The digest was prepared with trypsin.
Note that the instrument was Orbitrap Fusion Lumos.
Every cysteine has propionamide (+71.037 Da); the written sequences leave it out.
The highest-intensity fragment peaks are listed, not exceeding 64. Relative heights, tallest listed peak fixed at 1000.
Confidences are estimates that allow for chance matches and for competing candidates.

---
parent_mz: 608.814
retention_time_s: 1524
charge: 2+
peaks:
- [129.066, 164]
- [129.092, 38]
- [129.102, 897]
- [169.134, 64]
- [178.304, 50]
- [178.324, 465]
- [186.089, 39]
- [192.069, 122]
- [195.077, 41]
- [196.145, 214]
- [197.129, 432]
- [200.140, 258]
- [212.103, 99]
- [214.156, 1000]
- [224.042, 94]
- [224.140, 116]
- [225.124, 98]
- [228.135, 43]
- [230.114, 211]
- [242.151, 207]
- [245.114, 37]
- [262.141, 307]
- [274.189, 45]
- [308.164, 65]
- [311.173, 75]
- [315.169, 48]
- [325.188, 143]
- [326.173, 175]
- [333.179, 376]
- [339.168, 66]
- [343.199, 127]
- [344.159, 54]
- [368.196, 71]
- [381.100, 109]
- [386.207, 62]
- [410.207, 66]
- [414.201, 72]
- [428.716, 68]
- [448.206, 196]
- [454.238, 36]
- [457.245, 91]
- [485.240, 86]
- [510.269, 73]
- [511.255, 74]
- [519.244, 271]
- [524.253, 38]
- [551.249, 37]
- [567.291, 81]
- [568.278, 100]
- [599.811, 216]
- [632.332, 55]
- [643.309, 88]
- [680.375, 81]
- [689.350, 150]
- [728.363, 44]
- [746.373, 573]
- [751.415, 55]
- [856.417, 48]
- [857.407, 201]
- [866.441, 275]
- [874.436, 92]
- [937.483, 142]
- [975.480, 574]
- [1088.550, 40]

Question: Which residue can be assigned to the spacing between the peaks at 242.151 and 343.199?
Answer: The observed gap, 101.048, agrees with the residue mass of threonine (T), 101.048.

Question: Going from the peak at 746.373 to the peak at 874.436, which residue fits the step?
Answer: The gap is 128.063, which matches glutamine (Q), residue mass 128.059.

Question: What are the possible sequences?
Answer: QITQGGIADAKD
Confidence: 99%
Other possibilities: -

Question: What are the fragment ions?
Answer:
m/z 186.089: int QG
m/z 200.140: int AK
m/z 212.103: int TQ-H2O
m/z 214.156: a2
m/z 224.140: b2-H2O
m/z 225.124: b2-NH3
m/z 228.135: int GGI
m/z 230.114: int TQ
m/z 242.151: b2
m/z 245.114: y2-NH3
m/z 262.141: y2
m/z 315.169: y3-H2O
m/z 325.188: b3-H2O
m/z 326.173: b3-NH3
m/z 333.179: y3
m/z 343.199: b3
m/z 344.159: int TQGG
m/z 386.207: int ADAK
m/z 428.716: y9-H2O²⁺
m/z 448.206: y4
m/z 510.269: b5-H2O
m/z 511.255: b5-NH3
m/z 519.244: y5
m/z 567.291: b6-H2O
m/z 568.278: b6-NH3
m/z 599.811: precursor-H2O²⁺
m/z 632.332: y6
m/z 680.375: b7-H2O
m/z 689.350: y7
m/z 728.363: y8-H2O
m/z 746.373: y8
m/z 751.415: b8-H2O
m/z 856.417: y9-H2O
m/z 857.407: y9-NH3
m/z 866.441: b9-H2O
m/z 874.436: y9
m/z 937.483: b10-H2O
m/z 975.480: y10

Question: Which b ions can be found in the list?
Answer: b2 and b3.

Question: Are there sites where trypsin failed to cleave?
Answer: 1, namely after K11.

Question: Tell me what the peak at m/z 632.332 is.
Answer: The annotation at m/z 632.332 is y6, which stands for the last 6 residues (IADAKD), charge 1+.

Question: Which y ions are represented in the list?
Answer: y2, y3, y4, y5, y6, y7, y8, y9 and y10.